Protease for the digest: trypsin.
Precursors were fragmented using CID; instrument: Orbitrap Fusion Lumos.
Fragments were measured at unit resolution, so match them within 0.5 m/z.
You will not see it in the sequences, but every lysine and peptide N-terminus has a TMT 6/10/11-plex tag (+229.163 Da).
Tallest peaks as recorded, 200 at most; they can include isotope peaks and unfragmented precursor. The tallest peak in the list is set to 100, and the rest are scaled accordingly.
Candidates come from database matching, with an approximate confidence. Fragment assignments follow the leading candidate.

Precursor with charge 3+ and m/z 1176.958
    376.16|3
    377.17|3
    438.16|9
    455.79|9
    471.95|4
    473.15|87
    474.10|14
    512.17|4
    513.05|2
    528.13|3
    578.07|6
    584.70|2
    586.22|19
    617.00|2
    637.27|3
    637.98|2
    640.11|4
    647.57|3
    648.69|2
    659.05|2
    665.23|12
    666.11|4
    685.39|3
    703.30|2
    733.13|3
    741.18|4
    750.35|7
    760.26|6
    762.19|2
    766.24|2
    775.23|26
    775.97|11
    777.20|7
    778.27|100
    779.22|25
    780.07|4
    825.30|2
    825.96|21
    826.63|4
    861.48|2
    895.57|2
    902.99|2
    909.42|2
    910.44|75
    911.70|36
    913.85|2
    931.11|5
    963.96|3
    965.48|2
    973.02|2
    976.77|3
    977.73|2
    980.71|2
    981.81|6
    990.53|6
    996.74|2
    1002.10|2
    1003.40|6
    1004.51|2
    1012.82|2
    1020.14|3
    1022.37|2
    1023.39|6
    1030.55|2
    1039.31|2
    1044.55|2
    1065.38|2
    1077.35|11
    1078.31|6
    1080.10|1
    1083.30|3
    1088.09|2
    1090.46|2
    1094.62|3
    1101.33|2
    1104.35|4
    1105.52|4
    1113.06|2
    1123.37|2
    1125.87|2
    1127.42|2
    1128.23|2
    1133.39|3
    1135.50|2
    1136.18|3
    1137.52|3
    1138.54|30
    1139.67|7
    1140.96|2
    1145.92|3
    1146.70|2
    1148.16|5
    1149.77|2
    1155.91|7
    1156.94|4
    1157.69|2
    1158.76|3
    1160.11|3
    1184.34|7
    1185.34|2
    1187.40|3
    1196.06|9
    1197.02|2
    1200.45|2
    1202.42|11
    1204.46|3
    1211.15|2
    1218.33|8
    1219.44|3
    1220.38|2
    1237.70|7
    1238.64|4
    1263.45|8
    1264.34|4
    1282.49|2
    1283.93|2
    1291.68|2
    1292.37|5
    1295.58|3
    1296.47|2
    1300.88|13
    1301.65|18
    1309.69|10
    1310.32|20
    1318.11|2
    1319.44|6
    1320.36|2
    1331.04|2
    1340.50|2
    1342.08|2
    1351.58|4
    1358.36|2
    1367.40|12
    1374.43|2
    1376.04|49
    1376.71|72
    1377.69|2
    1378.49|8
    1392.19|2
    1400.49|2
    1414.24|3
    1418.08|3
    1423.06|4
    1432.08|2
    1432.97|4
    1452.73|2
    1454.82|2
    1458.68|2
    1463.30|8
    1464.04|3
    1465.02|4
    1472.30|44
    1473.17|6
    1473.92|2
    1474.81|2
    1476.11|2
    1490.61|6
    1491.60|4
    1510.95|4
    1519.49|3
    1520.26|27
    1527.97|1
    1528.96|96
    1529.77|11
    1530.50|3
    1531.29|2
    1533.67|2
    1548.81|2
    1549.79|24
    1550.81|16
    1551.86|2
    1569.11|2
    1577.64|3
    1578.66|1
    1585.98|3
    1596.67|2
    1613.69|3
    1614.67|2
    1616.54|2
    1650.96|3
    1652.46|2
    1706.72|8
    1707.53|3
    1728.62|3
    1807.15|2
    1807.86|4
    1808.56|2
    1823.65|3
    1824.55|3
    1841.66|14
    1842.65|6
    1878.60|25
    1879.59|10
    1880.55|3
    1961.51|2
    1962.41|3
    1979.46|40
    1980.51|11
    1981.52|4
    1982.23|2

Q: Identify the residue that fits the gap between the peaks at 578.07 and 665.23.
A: Measured gap 87.16 versus residue mass 87.03: a match to serine (S).

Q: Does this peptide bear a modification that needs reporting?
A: No.

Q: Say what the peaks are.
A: y1 +K at 376.16 | y2 +P at 473.15 | y3 +I at 586.22 | y4 +V at 685.39 | y6 +PQ at 910.44 | y6++ at 455.79 | y8 +DL at 1138.54 | y9 +V at 1237.70 | y10 +N at 1351.58 | y11 +T at 1452.73 | y12 +P at 1549.79 | y12++ at 775.23 | y13++ +T at 825.96 | y15++ +TA at 911.70 | y18++ +NSE at 1077.35 | y19++ +G at 1105.52 | y24++ at 1376.04 | y26++ +SI at 1476.11 | b1 +F at 377.17 | b3 +SN at 578.07 | b4 +S at 665.23 | b5 +I at 778.27 | b6++ +P at 438.16 | b7 +Q at 1003.40 | b8 +S at 1090.46 | b10 +QT at 1319.44 | b12 +GN at 1490.61 | b13 +S at 1577.64 | b14 +E at 1706.72 | b15 +T at 1807.86 | b21++ at 1196.06 | b23++ +DL at 1310.32 | b26++ +PQV at 1472.30 | b27++ +I at 1528.96 | b5-H2O at 760.26 | b9-H2O at 1200.45 | b23-H2O++ at 1300.88 | b26-H2O++ at 1463.30 | b27-NH3++ or b27-H2O++ at 1520.26 | y2 isotope at 474.10 | b4 isotope at 666.11 | b5 isotope at 779.22 | b7 isotope at 1004.51 | y8 isotope at 1139.67 | y9 isotope at 1238.64 | b10 isotope at 1320.36 | b12 isotope at 1491.60 | y12 isotope at 1550.81 | b13 isotope at 1578.66 | b14 isotope at 1707.53

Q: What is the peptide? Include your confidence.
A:
  FSNSIPQSQTGNSETATPTNVDLPQVIPK - 0.99

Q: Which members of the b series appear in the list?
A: b1, b3, b4, b5, b6, b7, b8, b10, b12, b13, b14, b15, b21, b23, b26 and b27.